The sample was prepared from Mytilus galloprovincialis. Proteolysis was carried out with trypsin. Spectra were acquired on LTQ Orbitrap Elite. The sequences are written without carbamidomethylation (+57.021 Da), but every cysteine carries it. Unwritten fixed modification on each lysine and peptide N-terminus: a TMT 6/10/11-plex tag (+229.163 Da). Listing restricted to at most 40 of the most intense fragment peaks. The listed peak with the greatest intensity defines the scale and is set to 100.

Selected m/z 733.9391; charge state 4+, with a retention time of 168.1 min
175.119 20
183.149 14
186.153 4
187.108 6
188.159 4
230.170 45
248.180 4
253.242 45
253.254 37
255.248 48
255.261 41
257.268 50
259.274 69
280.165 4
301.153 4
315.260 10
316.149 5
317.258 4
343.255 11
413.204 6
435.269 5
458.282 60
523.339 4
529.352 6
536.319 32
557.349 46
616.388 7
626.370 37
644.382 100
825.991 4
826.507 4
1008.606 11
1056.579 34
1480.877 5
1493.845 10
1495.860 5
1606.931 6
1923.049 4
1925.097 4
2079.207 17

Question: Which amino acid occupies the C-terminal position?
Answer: That is arginine (R).

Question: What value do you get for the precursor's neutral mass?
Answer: Take the m/z, subtract 1.00728, multiply what remains by 4, and you get 2931.727 Da.

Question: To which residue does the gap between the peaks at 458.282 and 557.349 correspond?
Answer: The difference is 99.067, which corresponds to valine (V), residue mass 99.068.

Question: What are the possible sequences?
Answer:
1. LDVSPISDIIGIKDKDTFIR, 0.99

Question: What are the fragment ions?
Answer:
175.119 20 y1
183.149 14 ?
186.153 4 ?
187.108 6 VS internal
188.159 4 ?
230.170 45 tag ion
248.180 4 ?
253.242 45 ?
253.254 37 ?
255.248 48 ?
255.261 41 ?
257.268 50 ?
259.274 69 ?
280.165 4 ?
301.153 4 ?
315.260 10 a1
316.149 5 ISD internal
317.258 4 ?
343.255 11 b1
413.204 6 PISD internal
435.269 5 y3
458.282 60 b2
523.339 4 ?
529.352 6 a3
536.319 32 y4
557.349 46 b3
616.388 7 a4
626.370 37 b4-18
644.382 100 b4
825.991 4 y10^2
826.507 4 ?
1008.606 11 y6
1056.579 34 b8
1480.877 5 y8
1493.845 10 ?
1495.860 5 ?
1606.931 6 ?
1923.049 4 ?
1925.097 4 ?
2079.207 17 y14

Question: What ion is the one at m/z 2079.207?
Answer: m/z 2079.207 corresponds to y14, i.e. the last 14 residues (SDIIGIKDKDTFIR), charge 1+.

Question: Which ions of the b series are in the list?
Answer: b1, b2, b3, b4 and b8.